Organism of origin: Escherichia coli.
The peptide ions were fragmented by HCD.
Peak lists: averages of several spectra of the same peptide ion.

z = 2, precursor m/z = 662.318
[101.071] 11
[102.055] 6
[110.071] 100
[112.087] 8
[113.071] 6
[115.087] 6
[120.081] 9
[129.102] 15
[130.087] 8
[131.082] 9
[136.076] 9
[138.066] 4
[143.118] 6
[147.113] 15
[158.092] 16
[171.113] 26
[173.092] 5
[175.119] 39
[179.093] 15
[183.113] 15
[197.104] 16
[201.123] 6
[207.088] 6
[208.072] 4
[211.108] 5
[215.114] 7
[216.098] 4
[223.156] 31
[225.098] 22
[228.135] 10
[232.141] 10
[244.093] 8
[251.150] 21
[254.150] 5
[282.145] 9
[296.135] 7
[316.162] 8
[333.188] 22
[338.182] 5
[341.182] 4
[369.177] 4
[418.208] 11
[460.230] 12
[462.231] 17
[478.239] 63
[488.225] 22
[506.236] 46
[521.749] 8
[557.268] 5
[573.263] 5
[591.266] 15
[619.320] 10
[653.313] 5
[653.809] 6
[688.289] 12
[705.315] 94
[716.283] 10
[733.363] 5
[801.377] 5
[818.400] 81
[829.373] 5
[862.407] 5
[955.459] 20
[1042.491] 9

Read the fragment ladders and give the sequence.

The neutral mass is 1322.621 Da for the 2+ precursor at m/z 662.318.

y series, reading in from the C-terminus, initial value water plus a proton (19.018):
y1 175.119: +156.101 = R
y2 232.141: +57.022 = G
y3 333.188: +101.047 = T
y4 462.231: +129.043 = E
y6 705.315: +243.084 = perhaps D + Q, or E + N, or G + W (order unknown)
y7 818.400: +113.085 = L/I
y8 955.459: +137.059 = H
y9 1042.491: +87.032 = S
Between the last y ion and the whole peptide (MH+): 281.14 = a gap (residues unknown)

b ladder (N-terminus first), start = proton (1.007):
b? 211.108: +210.101 = a gap (residues unknown)
b? 282.145: +71.037 = A
b? 369.177: +87.032 = S
b? 506.236: +137.059 = H
b? 619.320: +113.084 = L/I
b? 733.363: +114.043 = N
b? 862.407: +129.044 = E

Result: [gap 210.101]ASHLNEETGR, incomplete where a mass is shown. Each L may be isoleucine.

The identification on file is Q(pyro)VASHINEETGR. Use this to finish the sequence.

Gap 210.101 -> Q(pyro)V (210.100)
The whole peptide comes to 1322.621 Da, against 1322.621 measured.

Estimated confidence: firm, 99%
Assignments: 102.055 [immonium E]; 110.071 [immonium H]; 112.087 [immonium R-NH3]; 143.118 [internal VA-CO]; 158.092 [y1-NH3]; 171.113 [internal VA]; 175.119 [y1]; 183.113 [a2]; 197.104 [internal SH-CO]; 207.088 [internal SH-H2O]; 211.108 [b2]; 215.114 [y2-NH3]; 216.098 [internal NE-CO]; 223.156 [internal HI-CO]; 225.098 [internal SH]; 228.135 [internal IN]; 232.141 [y2]; 244.093 [internal NE]; 251.150 [internal HI]; 254.150 [a3]; 282.145 [b3]; 296.135 [internal ASH]; 316.162 [y3-NH3]; 333.188 [y3]; 338.182 [internal SHI]; 341.182 [a4]; 369.177 [b4]; 462.231 [y4]; 478.239 [a5]; 488.225 [b5-H2O]; 506.236 [b5]; 521.749 [y9²⁺]; 557.268 [y10²⁺]; 573.263 [y5-H2O]; 619.320 [b6]; 653.313 [p-H2O²⁺]; 653.809 [p-NH3²⁺]; 688.289 [y6-NH3]; 705.315 [y6]; 733.363 [b7]; 801.377 [y7-NH3]; 818.400 [y7]; 862.407 [b8]; 955.459 [y8]; 1042.491 [y9]